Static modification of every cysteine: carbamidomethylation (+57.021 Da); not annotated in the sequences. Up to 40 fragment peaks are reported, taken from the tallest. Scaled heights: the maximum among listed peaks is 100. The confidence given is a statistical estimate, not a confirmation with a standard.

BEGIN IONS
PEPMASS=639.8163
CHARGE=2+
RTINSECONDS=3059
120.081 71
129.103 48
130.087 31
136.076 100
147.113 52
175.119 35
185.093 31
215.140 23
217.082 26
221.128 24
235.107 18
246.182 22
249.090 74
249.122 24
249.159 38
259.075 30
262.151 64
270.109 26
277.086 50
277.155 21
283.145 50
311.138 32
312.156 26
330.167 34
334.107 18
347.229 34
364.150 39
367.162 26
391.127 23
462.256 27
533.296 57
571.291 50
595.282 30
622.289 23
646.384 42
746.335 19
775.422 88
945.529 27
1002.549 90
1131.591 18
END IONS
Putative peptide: M[+15.9949]EGGIEIADTVK
Est. probability: 99%
Other contenders: nothing close
PTMs: oxidation on M1
Chemical formula: C53H91N13O21S
Monoisotopic mass: 1277.6173 Da
Mass error: +0.6 ppm
Share of listed intensity explained: 51%
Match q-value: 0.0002
Order not shown by the fragments: none
Explained peaks: y(1) 147.113 | y(2) 246.182 | y(3) 347.229 | y(4) 462.256 | y(5) 533.296 | y(6) 646.384 | y(7) 775.422 | y(9) 945.529 | y(10) 1002.549 | y(11) 1131.591 | b(2) 277.086 | b(3) 334.107 | b(4) 391.127 | b(7) 746.335 | y(1)-18 129.103 | y(1)-17 130.087 | b(2)-18 259.075 | b(3)-64 270.109 | a(2) 249.090 | int. DT 217.082

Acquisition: Taxon: Segatella baroniae B14. Recorded for this sample: strain: B14; material: cells; medium: M2-B. Proteolytic enzyme: trypsin. Spectra were recorded on Q Exactive HF using HCD fragmentation.